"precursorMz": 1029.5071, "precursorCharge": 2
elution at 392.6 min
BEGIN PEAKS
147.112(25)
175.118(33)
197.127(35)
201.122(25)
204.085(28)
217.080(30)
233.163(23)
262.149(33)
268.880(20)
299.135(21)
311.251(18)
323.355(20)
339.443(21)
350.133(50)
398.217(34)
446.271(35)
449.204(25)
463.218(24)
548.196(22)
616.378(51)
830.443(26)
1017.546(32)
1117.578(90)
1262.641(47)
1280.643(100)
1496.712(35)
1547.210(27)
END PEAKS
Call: VSFDLSEYTADVDAVGTLR
Match confidence: 90%
PTMs: none | Mass error: +2.1 ppm | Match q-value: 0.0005 | Protein match: GDP-mannose 4,6 dehydratase (TRIADDRAFT_50808, B3S7D6) | Precursor neutral mass: 2057.000 Da | Order not shown by the fragments: V1-D4, S6-E7, T9-D13, A14-V15, G16-L18
Ions assigned:
1280.643 y(12)+
1117.578 y(11)+
616.378 y(6)+
350.133 int(SFD)
1262.641 y(12)-H2O+
1496.712 y(14)+
446.271 y(4)+
175.118 y(1)+
217.080 int(SE)
449.204 b(4)+
201.122 int(LS)
463.218 int(SFDL)

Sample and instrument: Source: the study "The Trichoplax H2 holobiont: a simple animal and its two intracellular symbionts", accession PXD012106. The biological material was derived from Trichoplax sp. H2. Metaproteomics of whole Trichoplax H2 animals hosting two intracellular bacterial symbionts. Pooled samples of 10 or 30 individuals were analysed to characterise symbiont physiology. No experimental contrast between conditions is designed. FASP digestion of pooled Trichoplax (10 or 30 animals), 0.8-3 ug peptide, nanoLC 75 cm C18 column with 460 min gradient, Q Exactive Plus. Conditions of this sample: material: whole animals. Peptides were generated by digestion with trypsin. Fragment ions were generated by HCD.